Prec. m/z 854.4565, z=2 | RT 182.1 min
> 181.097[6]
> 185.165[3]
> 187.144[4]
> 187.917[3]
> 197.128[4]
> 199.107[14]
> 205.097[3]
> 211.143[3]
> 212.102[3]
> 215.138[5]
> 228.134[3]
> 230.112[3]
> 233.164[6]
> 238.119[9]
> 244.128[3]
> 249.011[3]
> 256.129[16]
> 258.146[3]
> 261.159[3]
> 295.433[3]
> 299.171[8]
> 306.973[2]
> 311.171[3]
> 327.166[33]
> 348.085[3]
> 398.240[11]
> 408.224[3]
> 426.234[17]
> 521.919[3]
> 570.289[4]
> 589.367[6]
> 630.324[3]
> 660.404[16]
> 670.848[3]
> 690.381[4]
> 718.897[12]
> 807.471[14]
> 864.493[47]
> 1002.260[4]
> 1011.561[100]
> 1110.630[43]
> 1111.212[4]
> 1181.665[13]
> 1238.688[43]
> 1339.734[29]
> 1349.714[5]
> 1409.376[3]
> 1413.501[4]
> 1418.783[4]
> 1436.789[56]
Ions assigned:
y5	589.367
y6	660.404
y7	807.471
y8	864.493
y9	1011.561
y10	1110.630
y11	1181.665
y12	1238.688
y13	1339.734
y14	1436.789
y14^2	718.897
y14-H2O	1418.783
a3	244.128
internal PT-H2O	181.097
internal VP	197.128
internal PT	199.107
internal FG	205.097
internal TGA-H2O	212.102
internal GAV	228.134
internal TGA	230.112
internal PTG-H2O	238.119
internal PTG	256.129
internal PTGA	327.166
internal PTGAV	426.234
Candidates:
#1 DGVPTGAVFGFATSLLR - 99%
Error: -0.4 ppm; Backbone bonds with an ion: 10 of 16; Protein match: DNA polymerase I (polA, Q8KBW5); Protein positions: 62-78; Taxon: Chlorobaculum tepidum; Observed mass: 1706.898 Da

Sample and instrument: The origin of the sample is Chlorobaculum tepidum TLS. Recorded for this sample: material: whole cell lysate; time: 20 hours post incubation. Cleavage enzyme: trypsin. Fragmentation by HCD.